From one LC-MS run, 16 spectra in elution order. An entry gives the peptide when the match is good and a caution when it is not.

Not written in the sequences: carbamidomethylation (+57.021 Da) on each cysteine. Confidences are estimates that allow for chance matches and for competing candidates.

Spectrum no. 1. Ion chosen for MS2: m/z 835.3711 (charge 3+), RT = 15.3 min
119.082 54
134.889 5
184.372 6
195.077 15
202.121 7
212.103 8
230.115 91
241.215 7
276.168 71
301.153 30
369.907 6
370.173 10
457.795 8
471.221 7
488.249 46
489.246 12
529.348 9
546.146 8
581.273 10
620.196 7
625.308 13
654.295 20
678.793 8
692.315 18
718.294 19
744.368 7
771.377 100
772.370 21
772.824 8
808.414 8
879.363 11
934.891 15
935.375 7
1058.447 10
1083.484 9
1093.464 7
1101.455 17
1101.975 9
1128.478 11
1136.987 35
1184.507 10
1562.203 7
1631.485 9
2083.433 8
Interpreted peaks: {"y2": 276.17, "y4": 488.25, "y5": 625.31, "y9": 1083.48, "y12^2": 678.79, "y16^2": 879.36, "y20^2": 1101.46, "y21^2": 1136.99, "b2": 230.12, "b3": 301.15, "y17-17^2": 934.89, "b2-18": 212.10, "b4-18": 370.17, "b5-18": 471.22, "b11-18": 1128.48, "a2": 202.12}
Possible identities:
1) TQASTQQSQGEGDTSDQQHPDTR isolated at M+2 - 90%

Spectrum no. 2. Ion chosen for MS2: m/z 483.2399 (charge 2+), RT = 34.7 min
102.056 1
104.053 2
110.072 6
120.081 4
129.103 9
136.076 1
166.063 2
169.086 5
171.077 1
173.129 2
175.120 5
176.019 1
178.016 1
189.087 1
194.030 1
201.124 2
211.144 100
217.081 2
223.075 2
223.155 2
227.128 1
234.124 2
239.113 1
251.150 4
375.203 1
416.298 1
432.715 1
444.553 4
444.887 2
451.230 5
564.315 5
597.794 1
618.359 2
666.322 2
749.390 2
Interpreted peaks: {"y1": 175.12, "y3": 416.30, "y5": 618.36, "y6": 749.39, "y6^2": 375.20, "y7^2": 432.72, "b2": 217.08, "a2": 189.09, "imm. M": 104.05}
Possible identities:
1) TDMSDKLR - 80%

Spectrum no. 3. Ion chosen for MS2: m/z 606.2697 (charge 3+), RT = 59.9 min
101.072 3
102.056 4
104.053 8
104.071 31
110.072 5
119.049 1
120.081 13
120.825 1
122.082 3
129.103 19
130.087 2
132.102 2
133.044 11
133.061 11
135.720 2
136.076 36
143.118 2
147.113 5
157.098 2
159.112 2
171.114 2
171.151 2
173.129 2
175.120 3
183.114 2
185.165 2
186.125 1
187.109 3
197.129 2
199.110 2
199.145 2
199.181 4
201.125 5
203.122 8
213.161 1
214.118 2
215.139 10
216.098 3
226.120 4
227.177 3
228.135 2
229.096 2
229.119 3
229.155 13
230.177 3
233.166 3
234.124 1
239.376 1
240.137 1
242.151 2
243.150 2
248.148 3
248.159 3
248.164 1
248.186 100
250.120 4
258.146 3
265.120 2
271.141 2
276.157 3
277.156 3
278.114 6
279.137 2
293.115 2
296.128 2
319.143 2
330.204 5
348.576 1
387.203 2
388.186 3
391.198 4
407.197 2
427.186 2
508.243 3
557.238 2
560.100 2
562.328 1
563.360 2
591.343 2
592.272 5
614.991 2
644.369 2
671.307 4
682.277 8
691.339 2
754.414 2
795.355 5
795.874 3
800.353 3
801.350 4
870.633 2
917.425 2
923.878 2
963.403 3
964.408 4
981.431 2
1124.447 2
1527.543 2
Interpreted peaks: {"y1": 147.11, "y2": 276.16, "y3": 407.20, "y4": 508.24, "y5": 671.31, "y6": 800.35, "y7": 963.40, "b2": 243.15, "b5": 592.27, "b6": 691.34, "y1-18": 129.10, "y1-17": 130.09, "y2-18": 258.15, "b2-17": 226.12, "imm. E": 102.06, "imm. M": 104.05, "imm. F": 120.08, "imm. C(cam)": 133.04, "imm. Y": 136.08, "y6+i": 801.35, "y7+i": 964.41}
Possible identities:
1) NKSFDVCYEYTMEK isolated at M+3 - 99%

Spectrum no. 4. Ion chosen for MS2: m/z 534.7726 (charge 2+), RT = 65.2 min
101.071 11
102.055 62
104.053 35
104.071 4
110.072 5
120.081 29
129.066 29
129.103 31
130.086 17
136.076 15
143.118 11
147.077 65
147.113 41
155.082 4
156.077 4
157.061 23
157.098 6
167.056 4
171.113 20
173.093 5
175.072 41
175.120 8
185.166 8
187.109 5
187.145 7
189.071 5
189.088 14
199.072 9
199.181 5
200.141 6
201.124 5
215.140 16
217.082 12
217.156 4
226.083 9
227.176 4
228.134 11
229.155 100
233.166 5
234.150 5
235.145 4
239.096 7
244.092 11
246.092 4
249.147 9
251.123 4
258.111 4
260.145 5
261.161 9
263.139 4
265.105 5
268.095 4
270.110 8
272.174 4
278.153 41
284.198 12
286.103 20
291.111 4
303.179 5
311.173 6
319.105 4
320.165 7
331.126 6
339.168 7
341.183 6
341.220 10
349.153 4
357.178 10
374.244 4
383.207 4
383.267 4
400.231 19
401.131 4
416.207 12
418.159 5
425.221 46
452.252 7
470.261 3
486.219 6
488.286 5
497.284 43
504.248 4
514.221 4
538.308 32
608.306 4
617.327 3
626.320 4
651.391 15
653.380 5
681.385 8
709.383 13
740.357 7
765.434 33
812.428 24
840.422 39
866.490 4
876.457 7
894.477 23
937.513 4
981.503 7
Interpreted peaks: {"y1": 147.11, "y2": 278.15, "y3": 425.22, "y4": 538.31, "y5": 651.39, "y6": 765.43, "y7": 894.48, "y8": 981.50, "b2": 175.07, "b4": 418.16, "y1-18": 129.10, "y1-17": 130.09, "y2-18": 260.15, "b2-18": 157.06, "b3-18": 286.10, "b4-17": 401.13, "b5-17": 514.22, "b6-18": 626.32, "a2": 147.08, "int(SEN)": 331.13, "int(ENI-18)": 339.17, "int(NIL)": 341.22, "int(ENI)": 357.18, "int(ILF)": 374.24, "int(ENIL)": 470.26, "int(NILF)": 488.29, "imm. E": 102.06, "imm. M": 104.05, "imm. F": 120.08}
Possible identities:
1) SSENILFMK - 99%

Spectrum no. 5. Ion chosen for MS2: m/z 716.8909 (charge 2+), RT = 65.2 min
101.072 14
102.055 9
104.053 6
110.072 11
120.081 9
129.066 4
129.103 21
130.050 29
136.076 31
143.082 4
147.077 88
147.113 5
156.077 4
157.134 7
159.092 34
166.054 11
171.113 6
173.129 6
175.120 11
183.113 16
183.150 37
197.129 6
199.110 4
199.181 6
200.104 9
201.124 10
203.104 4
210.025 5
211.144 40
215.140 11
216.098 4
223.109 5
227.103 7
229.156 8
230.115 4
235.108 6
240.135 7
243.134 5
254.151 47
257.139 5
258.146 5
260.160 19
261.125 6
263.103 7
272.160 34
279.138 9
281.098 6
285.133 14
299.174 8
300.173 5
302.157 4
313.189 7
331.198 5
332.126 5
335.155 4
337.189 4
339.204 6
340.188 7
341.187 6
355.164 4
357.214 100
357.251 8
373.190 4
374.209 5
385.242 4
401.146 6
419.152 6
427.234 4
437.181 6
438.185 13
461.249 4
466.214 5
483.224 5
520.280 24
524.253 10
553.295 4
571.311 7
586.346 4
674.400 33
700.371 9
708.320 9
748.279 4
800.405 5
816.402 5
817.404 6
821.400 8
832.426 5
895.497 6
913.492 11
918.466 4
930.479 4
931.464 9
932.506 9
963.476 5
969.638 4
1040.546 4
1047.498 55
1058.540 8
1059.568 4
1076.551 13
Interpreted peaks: {"y1": 147.08, "y2": 260.16, "y3": 357.21, "y4": 520.28, "b2": 243.13, "b5": 571.31, "b8": 800.41, "b9": 913.49, "b10": 1076.55, "y1-18": 129.07, "y1-17": 130.05, "y3-18": 339.20, "y3-17": 340.19, "b5-18": 553.30, "b9-18": 895.50, "b10-18": 1058.54, "a1": 102.06, "a2": 215.14, "int(TAG)": 230.12, "int(IYP)": 374.21, "imm. Q": 101.07, "imm. Y": 136.08}
Possible identities:
1) EIEKATAGIYPLQ - 98%

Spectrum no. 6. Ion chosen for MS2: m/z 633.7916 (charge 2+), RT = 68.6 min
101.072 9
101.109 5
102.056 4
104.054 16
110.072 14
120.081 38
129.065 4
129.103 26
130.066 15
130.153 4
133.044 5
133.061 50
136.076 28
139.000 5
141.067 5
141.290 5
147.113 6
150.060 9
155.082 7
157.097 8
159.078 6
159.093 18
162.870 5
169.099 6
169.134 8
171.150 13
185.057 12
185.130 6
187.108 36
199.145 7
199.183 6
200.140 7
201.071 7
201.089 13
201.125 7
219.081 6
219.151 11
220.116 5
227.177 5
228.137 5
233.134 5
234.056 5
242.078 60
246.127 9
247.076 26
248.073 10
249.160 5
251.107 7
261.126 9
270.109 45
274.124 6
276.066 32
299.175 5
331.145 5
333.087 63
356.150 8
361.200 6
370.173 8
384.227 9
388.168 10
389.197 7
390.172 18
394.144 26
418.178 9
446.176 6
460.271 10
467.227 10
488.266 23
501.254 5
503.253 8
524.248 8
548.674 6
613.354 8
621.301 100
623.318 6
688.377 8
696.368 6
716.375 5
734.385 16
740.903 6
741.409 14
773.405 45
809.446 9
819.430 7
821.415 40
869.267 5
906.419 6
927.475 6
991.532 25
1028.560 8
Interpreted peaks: {"y3": 370.17, "y4": 467.23, "y5": 524.25, "y6": 621.30, "y7": 734.39, "y8": 821.42, "y10": 991.53, "b2": 276.07, "b3": 333.09, "b4": 446.18, "y7-18": 716.38, "a2": 248.07, "a4": 418.18, "int(CGL)": 331.15, "int(PGPH)": 389.20, "int(PGPHV)": 488.27, "imm. H": 110.07, "imm. C(cam)": 133.04}
Possible identities:
1) DCGLSLPGPHVD - 99%

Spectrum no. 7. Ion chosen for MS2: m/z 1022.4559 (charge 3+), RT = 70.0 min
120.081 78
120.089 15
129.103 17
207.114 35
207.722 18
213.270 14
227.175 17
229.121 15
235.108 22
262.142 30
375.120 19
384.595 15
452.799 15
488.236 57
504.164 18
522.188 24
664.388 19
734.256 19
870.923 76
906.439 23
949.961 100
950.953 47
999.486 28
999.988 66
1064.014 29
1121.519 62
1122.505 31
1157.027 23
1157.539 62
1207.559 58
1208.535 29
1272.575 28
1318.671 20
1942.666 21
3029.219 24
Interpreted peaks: {"y2": 262.14, "y4": 488.24, "y16^2": 870.92, "y17^2": 906.44, "y18^2": 949.96, "y19^2": 999.49, "y20^2": 1064.01, "y21^2": 1121.52, "y22^2": 1157.03, "y23^2": 1207.56, "b2": 235.11, "b5": 522.19, "y1-18": 129.10, "b5-18": 504.16, "b7-18": 734.26, "a2": 207.11, "imm. F": 120.08, "y19^2+i": 999.99}
Possible identities:
1) FSDGDETADEVSAPLANVREEGESAPEDK isolated at M+1 - 90%

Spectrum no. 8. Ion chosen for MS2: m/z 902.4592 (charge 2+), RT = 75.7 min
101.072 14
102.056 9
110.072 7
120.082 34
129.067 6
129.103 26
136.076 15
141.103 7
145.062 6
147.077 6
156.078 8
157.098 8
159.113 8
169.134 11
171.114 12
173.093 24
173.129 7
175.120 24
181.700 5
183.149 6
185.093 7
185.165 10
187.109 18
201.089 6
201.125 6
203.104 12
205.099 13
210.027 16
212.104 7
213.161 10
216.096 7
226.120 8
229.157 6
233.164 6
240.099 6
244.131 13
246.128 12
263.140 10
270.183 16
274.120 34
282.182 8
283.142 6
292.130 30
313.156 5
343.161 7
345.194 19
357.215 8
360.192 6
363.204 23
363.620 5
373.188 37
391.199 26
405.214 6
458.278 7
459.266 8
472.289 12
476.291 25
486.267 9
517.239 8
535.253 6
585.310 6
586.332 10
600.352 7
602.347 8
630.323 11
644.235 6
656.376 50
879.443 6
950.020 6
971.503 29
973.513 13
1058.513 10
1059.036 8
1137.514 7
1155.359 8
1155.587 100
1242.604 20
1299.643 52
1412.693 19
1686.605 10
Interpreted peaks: {"y1": 175.12, "y4": 472.29, "y6": 656.38, "y9": 971.50, "y11": 1155.59, "y13": 1299.64, "b2": 205.10, "b3": 292.13, "b4": 391.20, "b3-18": 274.12, "b4-18": 373.19, "b7-18": 630.32, "a4": 363.20, "int(GS)": 145.06, "int(SP-28)": 157.10, "int(SV-28)": 159.11, "int(IG)": 171.11, "int(SL-28)": 173.13, "int(SP)": 185.09, "int(VI-28)": 185.17, "int(SV)": 187.11, "int(SL)": 201.13, "int(VI)": 213.16, "int(GSV-18)": 226.12, "int(GSV)": 244.13, "int(VIG)": 270.18, "int(GSVI)": 357.22, "imm. F": 120.08}
Possible identities:
1) FGSVIGSPSPSMPSPSLR isolated at M+1 - 99%

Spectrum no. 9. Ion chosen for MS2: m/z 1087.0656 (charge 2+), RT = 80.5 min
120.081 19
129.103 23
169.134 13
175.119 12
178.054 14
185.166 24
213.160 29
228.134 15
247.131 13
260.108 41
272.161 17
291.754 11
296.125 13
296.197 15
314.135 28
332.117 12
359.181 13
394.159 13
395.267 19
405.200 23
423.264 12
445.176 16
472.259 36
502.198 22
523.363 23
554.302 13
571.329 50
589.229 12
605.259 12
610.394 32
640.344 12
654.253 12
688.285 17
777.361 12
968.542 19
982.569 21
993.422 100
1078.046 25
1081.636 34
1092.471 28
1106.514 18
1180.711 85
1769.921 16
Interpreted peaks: {"y2": 247.13, "y4": 405.20, "y10": 993.42, "y11": 1092.47, "b2": 213.16, "b4": 472.26, "b5": 571.33, "b9": 982.57, "b10": 1081.64, "b11": 1180.71, "b5-17": 554.30, "b6-18": 640.34, "a2": 185.17, "p-18^2": 1078.05, "int(QV)": 228.13, "int(MQ)": 260.11, "int(TGL)": 272.16, "int(PSE-18)": 296.13, "int(PVV)": 296.20, "int(PSE)": 314.14, "int(PVVV)": 395.27, "int(PSEM)": 445.18, "int(PSEMG)": 502.20, "int(PSEMGS)": 589.23}
Possible identities:
1) LVMQVSKPVVVPSEMGSTGLD - 90%

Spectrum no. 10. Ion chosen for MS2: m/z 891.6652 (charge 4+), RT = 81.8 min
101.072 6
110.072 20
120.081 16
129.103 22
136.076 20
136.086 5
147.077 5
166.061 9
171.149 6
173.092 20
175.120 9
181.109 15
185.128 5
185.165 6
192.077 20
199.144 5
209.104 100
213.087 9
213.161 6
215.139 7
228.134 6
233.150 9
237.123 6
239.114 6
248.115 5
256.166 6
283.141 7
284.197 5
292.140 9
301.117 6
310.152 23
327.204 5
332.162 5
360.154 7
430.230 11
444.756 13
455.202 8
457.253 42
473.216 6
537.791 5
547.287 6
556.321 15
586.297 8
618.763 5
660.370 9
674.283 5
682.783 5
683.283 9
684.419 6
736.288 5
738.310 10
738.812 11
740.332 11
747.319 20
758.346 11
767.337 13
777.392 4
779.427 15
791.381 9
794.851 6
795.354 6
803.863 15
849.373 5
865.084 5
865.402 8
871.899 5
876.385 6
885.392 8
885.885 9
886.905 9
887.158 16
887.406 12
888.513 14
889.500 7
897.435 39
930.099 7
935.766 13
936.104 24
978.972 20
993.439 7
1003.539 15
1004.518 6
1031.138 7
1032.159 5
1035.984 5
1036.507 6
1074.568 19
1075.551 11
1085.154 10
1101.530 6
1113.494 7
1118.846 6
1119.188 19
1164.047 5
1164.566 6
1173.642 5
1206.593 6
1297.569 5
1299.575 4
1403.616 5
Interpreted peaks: {"y1": 175.12, "y4": 457.25, "y5": 556.32, "y6": 684.42, "y8": 888.51, "y8^2": 444.76, "y9": 1003.54, "y10": 1074.57, "y10^2": 537.79, "y11": 1173.64, "y16^2": 897.44, "y17^2": 978.97, "y20^2": 1164.05, "y22^3": 865.08, "y24^3": 935.77, "y28^3": 1085.15, "y29^3": 1118.85, "b2": 209.10, "b3": 310.15, "b4": 473.22, "b5": 586.30, "b7": 758.35, "b11^2": 618.76, "b12^2": 683.28, "b13^2": 747.32, "b14^2": 803.86, "b15^2": 885.39, "b3-18": 292.14, "b4-18": 455.20, "b7-18": 740.33, "b12-18^2": 674.28, "b13-18^2": 738.31, "b13-17^2": 738.81, "b14-18^2": 794.85, "b14-17^2": 795.35, "b15-18^2": 876.39, "a2": 181.11, "p-18^4": 886.91, "p-17^4": 887.16, "int(DP)": 213.09, "int(HT)": 239.11, "int(PNA)": 283.14, "int(PDF)": 360.15, "int(PDHEEQ)": 736.29, "imm. Q": 101.07, "imm. H": 110.07, "imm. F": 120.08, "imm. Y": 136.08, "p-17^4+i": 887.41, "y24^3+i": 936.10, "y29^3+i": 1119.19}
Possible identities:
1) AHTYLGDPDHEEQIYPDFCTVADGFKVPNAR isolated at M+1 - 99%

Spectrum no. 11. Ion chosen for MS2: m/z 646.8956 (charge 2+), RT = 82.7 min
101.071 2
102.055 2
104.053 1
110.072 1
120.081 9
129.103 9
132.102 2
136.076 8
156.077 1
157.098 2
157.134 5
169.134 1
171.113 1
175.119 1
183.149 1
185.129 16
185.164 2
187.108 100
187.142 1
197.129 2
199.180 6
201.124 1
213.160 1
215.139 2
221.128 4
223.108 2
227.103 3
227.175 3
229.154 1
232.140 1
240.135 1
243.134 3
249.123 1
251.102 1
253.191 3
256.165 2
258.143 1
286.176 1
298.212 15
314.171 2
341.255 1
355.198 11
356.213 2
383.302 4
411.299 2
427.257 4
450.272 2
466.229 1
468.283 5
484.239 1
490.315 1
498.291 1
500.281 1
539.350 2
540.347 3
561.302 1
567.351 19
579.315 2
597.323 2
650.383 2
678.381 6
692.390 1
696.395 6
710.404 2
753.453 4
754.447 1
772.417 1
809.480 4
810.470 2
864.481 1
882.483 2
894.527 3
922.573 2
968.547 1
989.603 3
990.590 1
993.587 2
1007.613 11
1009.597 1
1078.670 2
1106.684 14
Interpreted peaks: {"y2": 187.11, "y3": 286.18, "y7": 753.45, "y8": 882.48, "y9^2": 498.29, "b2": 185.13, "b3": 298.21, "b4": 411.30, "b5": 540.35, "b8": 894.53, "b9": 1007.61, "b10": 1106.68, "y8-18": 864.48, "b9-18": 989.60, "b9-17": 990.59, "a2": 157.13, "a4": 383.30, "int(VP-28)": 169.13, "int(LV-28)": 185.16, "int(VP)": 197.13, "int(LI-28)": 199.18, "int(LV)": 213.16, "int(IE-28)": 215.14, "int(EP)": 227.10, "int(LI)": 227.18, "int(EK-18)": 240.14, "int(IE)": 243.13, "int(EK)": 258.14, "int(KLV)": 341.26, "int(PEK)": 355.20, "int(ALIE)": 427.26, "int(PEKL)": 468.28, "int(EPEK)": 484.24, "int(PEKLV)": 567.35, "imm. E": 102.06}
Possible identities:
1) LALIEPEKLVPA - 99%

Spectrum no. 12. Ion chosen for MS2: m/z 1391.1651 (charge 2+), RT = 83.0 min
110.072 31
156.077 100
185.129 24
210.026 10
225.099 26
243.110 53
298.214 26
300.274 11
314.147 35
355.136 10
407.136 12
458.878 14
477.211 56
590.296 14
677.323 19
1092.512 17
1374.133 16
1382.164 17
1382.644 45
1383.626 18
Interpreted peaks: {"y1": 156.08, "y2": 243.11, "y3": 314.15, "y4": 477.21, "y5": 590.30, "y6": 677.32, "b2": 185.13, "b3": 298.21, "y2-18": 225.10, "p-18^2": 1382.16, "p-17^2": 1382.64, "imm. H": 110.07}
Possible identities:
1) ALLAETSFKESGSPVDDDLESIYASH - 90%

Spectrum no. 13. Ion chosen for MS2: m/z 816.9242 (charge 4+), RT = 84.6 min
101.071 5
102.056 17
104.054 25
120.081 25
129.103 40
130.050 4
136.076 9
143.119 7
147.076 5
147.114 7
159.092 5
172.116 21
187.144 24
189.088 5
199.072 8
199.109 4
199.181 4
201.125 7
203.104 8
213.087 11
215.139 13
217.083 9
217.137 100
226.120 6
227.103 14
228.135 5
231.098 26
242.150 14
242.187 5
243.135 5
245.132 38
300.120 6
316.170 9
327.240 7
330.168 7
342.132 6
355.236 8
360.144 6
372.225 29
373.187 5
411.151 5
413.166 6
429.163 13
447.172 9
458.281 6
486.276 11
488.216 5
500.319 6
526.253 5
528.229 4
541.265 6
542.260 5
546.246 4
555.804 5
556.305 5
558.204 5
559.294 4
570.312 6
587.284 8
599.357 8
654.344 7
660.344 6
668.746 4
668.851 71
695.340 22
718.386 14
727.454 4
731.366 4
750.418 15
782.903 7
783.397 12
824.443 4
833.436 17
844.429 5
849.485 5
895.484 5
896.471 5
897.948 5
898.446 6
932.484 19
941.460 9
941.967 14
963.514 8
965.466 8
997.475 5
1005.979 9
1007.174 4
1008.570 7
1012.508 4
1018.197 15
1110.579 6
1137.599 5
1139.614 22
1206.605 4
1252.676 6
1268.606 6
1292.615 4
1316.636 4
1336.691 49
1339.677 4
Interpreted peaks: {"y1": 147.11, "y3": 372.23, "y4": 500.32, "y6": 750.42, "y7": 849.49, "y8": 963.51, "y9": 1110.58, "y9^2": 555.80, "y11": 1336.69, "y11^2": 668.85, "y12^2": 718.39, "y13^2": 782.90, "y14^2": 833.44, "y15^2": 897.95, "y16^2": 941.46, "y17^2": 1005.98, "y22^2": 1268.61, "b2": 245.13, "b3": 316.17, "b4": 373.19, "b5": 486.28, "b6": 599.36, "b7": 727.45, "b11": 1139.61, "b11^2": 570.31, "b12": 1252.68, "b19^2": 1012.51, "y1-18": 129.10, "y4-17^2": 242.15, "y11-17^2": 660.34, "y17-17^2": 997.48, "a2": 217.14, "a5": 458.28, "int(ES-28)": 189.09, "int(ES-18)": 199.07, "int(PE-28)": 199.11, "int(ET-28)": 203.10, "int(PD)": 213.09, "int(LE-28)": 215.14, "int(ES)": 217.08, "int(PQ)": 226.12, "int(PE)": 227.10, "int(ET)": 231.10, "int(LK)": 242.19, "int(LE)": 243.14, "int(LES)": 330.17, "int(PDE)": 342.13, "int(LAGL)": 355.24, "int(PDEA)": 413.17, "int(ESET)": 447.17, "int(PEFN)": 488.22, "int(PDEAL)": 526.25, "int(PEFNV)": 587.28, "imm. Q": 101.07, "imm. E": 102.06, "imm. M": 104.05, "imm. F": 120.08, "imm. Y": 136.08, "y9^2+i": 556.31, "y15^2+i": 898.45, "y16^2+i": 941.97}
Possible identities:
1) MLAGLLKPDEALESETEVPEFNVSYKPQK isolated at M+2 - 99%

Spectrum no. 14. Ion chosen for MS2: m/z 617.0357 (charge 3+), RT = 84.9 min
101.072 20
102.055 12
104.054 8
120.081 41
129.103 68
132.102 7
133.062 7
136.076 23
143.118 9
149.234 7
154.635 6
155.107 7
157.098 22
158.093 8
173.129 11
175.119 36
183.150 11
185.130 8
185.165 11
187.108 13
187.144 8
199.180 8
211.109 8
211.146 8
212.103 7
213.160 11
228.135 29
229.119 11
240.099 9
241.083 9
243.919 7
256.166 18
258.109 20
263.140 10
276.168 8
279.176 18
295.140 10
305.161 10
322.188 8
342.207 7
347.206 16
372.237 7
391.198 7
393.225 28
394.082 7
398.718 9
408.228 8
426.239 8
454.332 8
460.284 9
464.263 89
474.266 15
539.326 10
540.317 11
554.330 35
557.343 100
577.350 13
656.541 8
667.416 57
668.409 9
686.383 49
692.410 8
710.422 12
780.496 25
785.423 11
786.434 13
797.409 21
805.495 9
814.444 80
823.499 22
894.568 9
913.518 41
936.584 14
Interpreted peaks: {"y1": 175.12, "y2": 276.17, "y3": 347.21, "y4": 460.28, "y5": 557.34, "y5^2": 279.18, "y6": 686.38, "y7": 814.44, "y8": 913.52, "b1": 157.10, "b7": 710.42, "b8": 823.50, "b9": 936.58, "y1-17": 158.09, "y5-18": 539.33, "y5-17": 540.32, "y7-17": 797.41, "y7-18^2": 398.72, "b7-18": 692.41, "b8-18": 805.50, "a1": 129.10, "int(PL-28)": 183.15, "int(LA)": 185.13, "int(IV-28)": 185.17, "int(PL)": 211.15, "int(PGG)": 212.10, "int(IV)": 213.16, "int(VQ)": 228.14, "int(QE-18)": 240.10, "int(QE)": 258.11, "int(PGGTL)": 426.24, "imm. Q": 101.07, "imm. E": 102.06}
Possible identities:
1) [Carbamyl]-ILKPGGTLIVQEPLATR - 85%

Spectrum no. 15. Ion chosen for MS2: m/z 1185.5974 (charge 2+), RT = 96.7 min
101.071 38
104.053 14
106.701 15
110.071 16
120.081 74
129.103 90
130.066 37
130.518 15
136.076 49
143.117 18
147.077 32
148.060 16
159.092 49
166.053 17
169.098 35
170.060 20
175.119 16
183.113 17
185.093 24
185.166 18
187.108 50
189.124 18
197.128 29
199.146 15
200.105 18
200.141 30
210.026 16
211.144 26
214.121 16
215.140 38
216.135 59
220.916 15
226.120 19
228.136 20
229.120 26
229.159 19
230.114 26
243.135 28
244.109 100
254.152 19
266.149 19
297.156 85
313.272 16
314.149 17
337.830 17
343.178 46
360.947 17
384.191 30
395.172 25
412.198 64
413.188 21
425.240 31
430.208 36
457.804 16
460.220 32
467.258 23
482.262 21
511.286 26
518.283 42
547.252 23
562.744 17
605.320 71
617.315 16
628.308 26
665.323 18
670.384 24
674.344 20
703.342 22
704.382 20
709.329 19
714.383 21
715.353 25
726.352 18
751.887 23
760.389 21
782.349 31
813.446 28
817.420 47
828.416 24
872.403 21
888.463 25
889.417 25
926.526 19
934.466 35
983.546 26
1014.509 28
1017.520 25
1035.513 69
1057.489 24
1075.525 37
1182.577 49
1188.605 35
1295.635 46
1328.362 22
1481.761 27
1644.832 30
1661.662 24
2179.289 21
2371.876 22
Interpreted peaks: {"y1": 148.06, "y4": 518.28, "y5": 605.32, "y6": 704.38, "y8": 934.47, "y9": 1035.51, "y10": 1182.58, "y13": 1481.76, "y14": 1644.83, "y18^2": 1014.51, "b2": 244.11, "b3": 343.18, "b4": 430.21, "b7": 726.35, "b8": 889.42, "b10": 1075.53, "b11": 1188.61, "y2-18": 243.14, "y9-18": 1017.52, "b4-18": 412.20, "b7-17": 709.33, "b8-17": 872.40, "b10-18": 1057.49, "int(PAQ)": 297.16, "int(PAQY)": 460.22, "int(PAQYS)": 547.25, "imm. Q": 101.07, "imm. F": 120.08, "imm. Y": 136.08, "imm. W": 159.09}
Possible identities:
1) WGVSPAQYSVIFTTEVSKELE - 99%

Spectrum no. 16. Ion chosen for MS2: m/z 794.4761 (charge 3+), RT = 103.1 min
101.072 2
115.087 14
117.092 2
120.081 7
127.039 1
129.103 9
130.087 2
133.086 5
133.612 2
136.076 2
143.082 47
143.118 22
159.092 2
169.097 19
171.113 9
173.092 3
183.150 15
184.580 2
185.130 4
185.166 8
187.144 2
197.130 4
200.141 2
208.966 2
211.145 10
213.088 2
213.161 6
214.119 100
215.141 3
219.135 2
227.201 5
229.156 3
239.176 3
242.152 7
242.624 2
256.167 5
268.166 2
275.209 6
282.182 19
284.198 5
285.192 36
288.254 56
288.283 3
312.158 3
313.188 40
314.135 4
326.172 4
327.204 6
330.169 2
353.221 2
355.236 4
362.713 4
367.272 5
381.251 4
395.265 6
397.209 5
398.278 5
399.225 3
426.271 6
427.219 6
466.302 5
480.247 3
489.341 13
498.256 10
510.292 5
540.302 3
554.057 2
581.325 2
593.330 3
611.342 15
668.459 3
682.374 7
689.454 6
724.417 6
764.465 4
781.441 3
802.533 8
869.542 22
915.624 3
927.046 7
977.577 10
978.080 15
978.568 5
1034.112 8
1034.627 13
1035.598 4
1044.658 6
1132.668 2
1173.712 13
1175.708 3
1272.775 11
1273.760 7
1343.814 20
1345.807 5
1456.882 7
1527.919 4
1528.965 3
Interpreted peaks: {"y2": 275.21, "y4": 489.34, "y6": 689.45, "y7": 802.53, "y8": 915.62, "y9": 1044.66, "y10": 1173.71, "y11": 1272.78, "y12": 1343.81, "y13": 1456.88, "y14": 1527.92, "y14^2": 764.47, "y16^2": 869.54, "y17^2": 927.05, "y18^2": 977.58, "y19^2": 1034.11, "b2": 143.08, "b3": 214.12, "b4": 313.19, "b5": 426.27, "y1-18": 129.10, "y1-17": 130.09, "a2": 115.09, "a4": 285.19, "a5": 398.28, "int(AV-28)": 143.12, "int(AV)": 171.11, "int(PI-28)": 183.15, "int(IA)": 185.13, "int(VI-28)": 185.17, "int(IT-28)": 187.14, "int(IT-18)": 197.13, "int(PI)": 211.15, "int(DP)": 213.09, "int(VI)": 213.16, "int(IT)": 215.14, "int(AAV)": 242.15, "int(AIA)": 256.17, "int(PIA)": 282.18, "int(AVI)": 284.20, "int(TDP)": 314.14, "int(DPI)": 326.17, "int(AAVI)": 355.24, "int(PIAI)": 395.27, "int(DPIA)": 397.21, "int(ITDP)": 427.22, "int(PIAIA)": 466.30, "y18^2+i": 978.08}
Possible identities:
1) AAAVITDPIAIAVEEILTVTIKK isolated at M+2 - 99%

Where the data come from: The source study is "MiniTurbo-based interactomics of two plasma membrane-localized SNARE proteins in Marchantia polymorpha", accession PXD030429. The sample originates from Marchantia polymorpha. Peptides were produced with trypsin as the protease. The fragmentation method was HCD, and the measurements were made on Q Exactive.